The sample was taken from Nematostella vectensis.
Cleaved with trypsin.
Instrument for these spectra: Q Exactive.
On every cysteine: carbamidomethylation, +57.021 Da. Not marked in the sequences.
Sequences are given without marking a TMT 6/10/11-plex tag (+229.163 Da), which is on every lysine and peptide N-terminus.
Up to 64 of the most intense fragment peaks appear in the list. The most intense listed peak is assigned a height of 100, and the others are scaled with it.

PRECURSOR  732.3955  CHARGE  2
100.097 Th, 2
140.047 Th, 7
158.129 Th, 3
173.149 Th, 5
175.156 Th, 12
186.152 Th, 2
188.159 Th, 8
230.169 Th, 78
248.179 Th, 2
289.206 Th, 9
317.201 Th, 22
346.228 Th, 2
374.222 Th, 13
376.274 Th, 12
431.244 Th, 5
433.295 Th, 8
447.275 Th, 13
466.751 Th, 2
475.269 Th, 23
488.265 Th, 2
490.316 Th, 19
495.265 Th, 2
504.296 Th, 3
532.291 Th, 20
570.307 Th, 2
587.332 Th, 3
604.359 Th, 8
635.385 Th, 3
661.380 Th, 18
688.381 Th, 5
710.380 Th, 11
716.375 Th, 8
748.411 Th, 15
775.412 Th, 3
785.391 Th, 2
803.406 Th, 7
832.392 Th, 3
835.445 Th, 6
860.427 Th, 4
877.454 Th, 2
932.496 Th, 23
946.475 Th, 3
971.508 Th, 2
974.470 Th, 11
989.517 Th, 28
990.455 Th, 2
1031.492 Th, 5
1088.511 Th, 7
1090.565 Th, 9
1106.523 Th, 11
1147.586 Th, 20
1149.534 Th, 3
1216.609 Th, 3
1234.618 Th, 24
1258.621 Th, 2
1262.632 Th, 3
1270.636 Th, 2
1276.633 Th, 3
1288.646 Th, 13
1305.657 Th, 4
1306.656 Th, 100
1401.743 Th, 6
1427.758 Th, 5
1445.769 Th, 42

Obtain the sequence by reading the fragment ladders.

The precursor's neutral mass is 1462.776 Da, given m/z 732.3955 and charge 2+.

From a start of water plus a proton (19.018), the y ions read from the C-terminal end:
y1 376.274: +357.256 = K(+229.16)
y2 433.295: +57.021 = G
y3 490.316: +57.021 = G
y4 604.359: +114.043 = N
y5 661.380: +57.021 = G
y6 748.411: +87.031 = S
y7 835.445: +87.034 = S
y8 932.496: +97.051 = P
y9 989.517: +57.021 = G
y10 1090.565: +101.048 = T
y11 1147.586: +57.021 = G
What is left from the last y ion to MH+: 316.20 = S with the terminal +229.16

Beginning at a proton (1.007), read the b ions from the N-terminus:
b1 317.201: +316.194 = S with the terminal +229.16
b2 374.222: +57.021 = G
b3 475.269: +101.047 = T
b4 532.291: +57.022 = G
b6 716.375: +184.084 = a gap that fits P + S (order open)
b7 803.406: +87.031 = S
b8 860.427: +57.021 = G
b9 974.470: +114.043 = N
b10 1031.492: +57.022 = G
b11 1088.511: +57.019 = G
Remaining mass between the last b ion and MH+ - H2O: 357.26 = K(+229.16)

We match the spectrum to SGTGPSSGNGGK, calculated mass 1462.778 Da.

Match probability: 99%
Ions assigned: y1 +K = 376.274; y2 +G = 433.295; y3 +G = 490.316; y4 +N = 604.359; y5 +G = 661.380; y6 +S = 748.411; y7 +S = 835.445; y8 +P = 932.496; y8++ = 466.751; y9 +G = 989.517; y9++ = 495.265; y10 +T = 1090.565; y11 +G = 1147.586; b1 +S = 317.201; b2 +G = 374.222; b3 +T = 475.269; b4 +G = 532.291; b6 +PS = 716.375; b7 +S = 803.406; b8 +G = 860.427; b9 +N = 974.470; b10 +G = 1031.492; b11 +G = 1088.511; y4-NH3 = 587.332; y9-H2O = 971.508; b7-H2O = 785.391; a1 = 289.206; a2 = 346.228; a3 = 447.275; a4 = 504.296; a6 = 688.381; a7 = 775.412; a9 = 946.475; tag ion = 230.169